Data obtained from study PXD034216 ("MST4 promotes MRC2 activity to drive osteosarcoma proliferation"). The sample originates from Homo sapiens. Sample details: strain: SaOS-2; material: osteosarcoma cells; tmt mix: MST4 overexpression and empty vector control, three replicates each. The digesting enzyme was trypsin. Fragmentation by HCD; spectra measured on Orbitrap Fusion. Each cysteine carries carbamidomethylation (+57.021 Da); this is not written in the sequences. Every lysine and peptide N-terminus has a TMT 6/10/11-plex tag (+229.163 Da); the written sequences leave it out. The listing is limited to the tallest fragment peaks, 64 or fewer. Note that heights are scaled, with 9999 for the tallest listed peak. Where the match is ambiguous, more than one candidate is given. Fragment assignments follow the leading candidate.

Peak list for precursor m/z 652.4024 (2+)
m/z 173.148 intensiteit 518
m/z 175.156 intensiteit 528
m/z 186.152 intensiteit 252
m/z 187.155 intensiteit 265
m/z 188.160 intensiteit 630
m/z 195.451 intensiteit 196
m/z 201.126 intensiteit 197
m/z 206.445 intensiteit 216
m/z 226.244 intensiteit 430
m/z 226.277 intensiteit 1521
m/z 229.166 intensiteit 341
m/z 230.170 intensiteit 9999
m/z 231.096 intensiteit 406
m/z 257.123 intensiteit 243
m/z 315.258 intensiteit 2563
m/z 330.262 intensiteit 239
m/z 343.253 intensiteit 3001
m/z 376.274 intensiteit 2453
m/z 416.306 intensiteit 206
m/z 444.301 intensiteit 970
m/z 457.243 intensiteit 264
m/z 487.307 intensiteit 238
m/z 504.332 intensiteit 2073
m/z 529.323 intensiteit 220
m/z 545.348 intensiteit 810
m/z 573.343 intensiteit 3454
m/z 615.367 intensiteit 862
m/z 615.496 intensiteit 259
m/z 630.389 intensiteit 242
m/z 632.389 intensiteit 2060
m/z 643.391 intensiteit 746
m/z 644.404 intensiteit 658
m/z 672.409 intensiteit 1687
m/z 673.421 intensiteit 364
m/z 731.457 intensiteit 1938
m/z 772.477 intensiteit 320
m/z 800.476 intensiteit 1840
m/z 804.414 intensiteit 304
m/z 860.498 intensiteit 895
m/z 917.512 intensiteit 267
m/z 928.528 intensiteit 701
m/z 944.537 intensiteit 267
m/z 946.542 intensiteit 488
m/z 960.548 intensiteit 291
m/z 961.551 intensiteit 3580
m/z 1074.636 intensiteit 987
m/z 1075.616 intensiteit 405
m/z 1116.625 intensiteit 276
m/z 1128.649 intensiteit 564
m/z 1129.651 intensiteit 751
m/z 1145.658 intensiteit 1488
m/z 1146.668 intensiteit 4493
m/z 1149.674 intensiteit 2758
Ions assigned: 376.274 = y1, 504.332 = y2, 632.389 = y3, 731.457 = y4, 860.498 = y5, 961.551 = y6, 343.253 = b1, 444.301 = b2, 573.343 = b3, 672.409 = b4, 800.476 = b5, 928.528 = b6, 487.307 = y2-17, 615.367 = y3-17, 315.258 = a1, 416.306 = a2, 545.348 = a3, 772.477 = a5, 643.391 = precursor-18^2, 231.096 = TE internal, 257.123 = QQ internal, 230.170 = cleaved tag
Call: ITEVQQK (0.99)
Molecular formula: C52[13C]8H104N12[15N]2O17; Theoretical neutral mass: 1302.7913 Da; Error: -0.8 ppm; Explained intensity: 66%; Backbone bonds with an ion: 6 of 6; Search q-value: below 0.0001; Observed mass: 1302.790 Da; Stretches of unproven order: none